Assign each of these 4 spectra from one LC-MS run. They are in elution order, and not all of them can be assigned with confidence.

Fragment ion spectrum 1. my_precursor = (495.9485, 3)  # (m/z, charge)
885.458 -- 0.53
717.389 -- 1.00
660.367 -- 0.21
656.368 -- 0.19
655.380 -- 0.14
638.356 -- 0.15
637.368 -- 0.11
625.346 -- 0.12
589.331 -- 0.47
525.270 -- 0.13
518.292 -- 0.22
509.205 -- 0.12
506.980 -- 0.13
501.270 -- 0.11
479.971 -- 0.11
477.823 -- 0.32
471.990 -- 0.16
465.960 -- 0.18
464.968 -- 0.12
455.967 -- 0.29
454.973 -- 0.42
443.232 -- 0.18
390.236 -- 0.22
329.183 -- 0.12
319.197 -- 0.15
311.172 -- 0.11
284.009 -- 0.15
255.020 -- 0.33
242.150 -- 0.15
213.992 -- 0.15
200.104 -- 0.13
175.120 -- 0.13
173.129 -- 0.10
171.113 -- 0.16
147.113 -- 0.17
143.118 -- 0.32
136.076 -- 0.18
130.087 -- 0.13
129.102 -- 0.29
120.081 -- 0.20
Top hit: IQQ[+0.9840]LTALGAAQATAK - 65%; IQQLTALGAAQATAK with an M+1 precursor - 30%
A deamidated peptide is hard to tell from a heavier isotope of the unmodified one.
Protein: Prefoldin subunit 5 (PFDN5, Q99471)
Peak labels (first sequence):
y1-18: 129.10
y1-17: 130.09
y1: 147.11
internal-GAA: 200.10
b2: 242.15
y3: 319.20
y4: 390.24
y5-17: 501.27
y5: 518.29
y6: 589.33
b6-18: 638.36
b6: 656.37
y7: 660.37
y8: 717.39

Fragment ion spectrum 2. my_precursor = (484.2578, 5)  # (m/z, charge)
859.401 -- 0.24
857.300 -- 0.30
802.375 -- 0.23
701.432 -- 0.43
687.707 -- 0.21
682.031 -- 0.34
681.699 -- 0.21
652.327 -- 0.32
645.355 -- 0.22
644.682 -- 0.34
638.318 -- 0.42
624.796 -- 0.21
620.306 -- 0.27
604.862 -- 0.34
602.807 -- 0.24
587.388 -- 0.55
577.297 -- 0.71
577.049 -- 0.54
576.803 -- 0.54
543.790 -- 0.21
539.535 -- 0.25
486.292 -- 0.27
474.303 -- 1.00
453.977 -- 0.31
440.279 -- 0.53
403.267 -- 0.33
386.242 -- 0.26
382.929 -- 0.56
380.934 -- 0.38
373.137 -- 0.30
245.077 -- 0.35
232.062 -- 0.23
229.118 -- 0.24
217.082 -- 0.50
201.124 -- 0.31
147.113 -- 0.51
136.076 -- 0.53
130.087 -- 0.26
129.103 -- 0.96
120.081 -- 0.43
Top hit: LDEQYQKYKFMELNLAQKK - 90%
Matched intensity: 44%; Bond coverage: 8 of 18; Protein: Prefoldin subunit 3 (VBP1, P61758); Order taken from the database: L1-D2, E3-Q4, Y5-E12, Q17-K18
Peak labels:
imm(F): 120.08
y1-18: 129.10
y1-17: 130.09
imm(Y): 136.08
y1: 147.11
a2: 201.12
b2: 229.12
internal-DEQ: 373.14
y3-17: 386.24
y3: 403.27
y4: 474.30
y5: 587.39
y15^3+: 644.68
y6: 701.43
b12^2+: 802.38

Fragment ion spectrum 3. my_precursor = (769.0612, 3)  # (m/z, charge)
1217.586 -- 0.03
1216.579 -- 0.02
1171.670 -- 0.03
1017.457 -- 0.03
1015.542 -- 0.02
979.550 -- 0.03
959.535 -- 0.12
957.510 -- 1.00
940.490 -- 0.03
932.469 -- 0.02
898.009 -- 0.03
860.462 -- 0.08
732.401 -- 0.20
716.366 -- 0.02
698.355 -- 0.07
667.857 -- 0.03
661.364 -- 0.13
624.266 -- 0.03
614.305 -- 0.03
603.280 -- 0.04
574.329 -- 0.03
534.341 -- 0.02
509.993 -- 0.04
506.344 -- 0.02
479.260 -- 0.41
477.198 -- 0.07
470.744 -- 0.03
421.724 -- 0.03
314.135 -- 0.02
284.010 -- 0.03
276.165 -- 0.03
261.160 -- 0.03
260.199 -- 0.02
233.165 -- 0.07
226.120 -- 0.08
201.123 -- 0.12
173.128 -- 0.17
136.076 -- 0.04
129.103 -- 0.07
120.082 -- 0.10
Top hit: TVSEWISQMATLPQASNLATR with an M+1 precursor - 90%
Matched intensity: 73%; Bond coverage: 9 of 20; Protein: E3 ubiquitin-protein ligase HUWE1 (HUWE1, Q7Z6Z7); Order taken from the database: T1-V2, S3-W5, S7-L12, N17-A19, T20-R21
Peak labels:
a2: 173.13
b2: 201.12
internal-PQ: 226.12
y2: 276.17
y8-18^2+: 421.72
y9-17^2+: 470.74
y9^2+: 479.26
y5: 574.33
b5: 603.28
y6: 661.36
b6-18: 698.36
b6: 716.37
y7: 732.40
y8: 860.46
y9-17: 940.49
y9: 957.51
b11-18: 1216.58
b11-18 M+1: 1217.59

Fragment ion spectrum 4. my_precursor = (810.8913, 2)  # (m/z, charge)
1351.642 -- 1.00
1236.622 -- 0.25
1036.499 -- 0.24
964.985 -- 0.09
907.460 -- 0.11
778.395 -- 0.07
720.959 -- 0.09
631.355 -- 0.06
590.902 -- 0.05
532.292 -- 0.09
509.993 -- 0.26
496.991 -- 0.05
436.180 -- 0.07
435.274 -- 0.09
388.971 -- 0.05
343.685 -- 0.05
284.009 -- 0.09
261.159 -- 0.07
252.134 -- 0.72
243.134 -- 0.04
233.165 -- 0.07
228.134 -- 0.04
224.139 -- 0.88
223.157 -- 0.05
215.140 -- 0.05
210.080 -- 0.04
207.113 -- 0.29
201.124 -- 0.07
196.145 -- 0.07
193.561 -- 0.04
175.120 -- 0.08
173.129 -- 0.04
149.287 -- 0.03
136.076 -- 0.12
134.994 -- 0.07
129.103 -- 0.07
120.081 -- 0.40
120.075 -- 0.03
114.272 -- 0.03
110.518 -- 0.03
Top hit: [+42.0106]-NLDSLEEDLDFLR - 99%
Matched intensity: 53%; Bond coverage: 6 of 12; Protein: Prefoldin subunit 3 (VBP1, P61758); Order taken from the database: N1-L2, S4-L5, E7-D10, F11-L12
Peak labels:
imm(F): 120.08
internal-SL-28: 173.13
y1: 175.12
internal-SL: 201.12
internal-LE-28: 215.14
internal-LE: 243.13
b2-18: 252.13
y3: 435.27
y4-18: 532.29
y7: 907.46
y8: 1036.50
y10: 1236.62
y11: 1351.64

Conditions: Sampled organism(s): Homo sapiens. Enzymatic digestion was performed using trypsin. Fragmentation technique: HCD.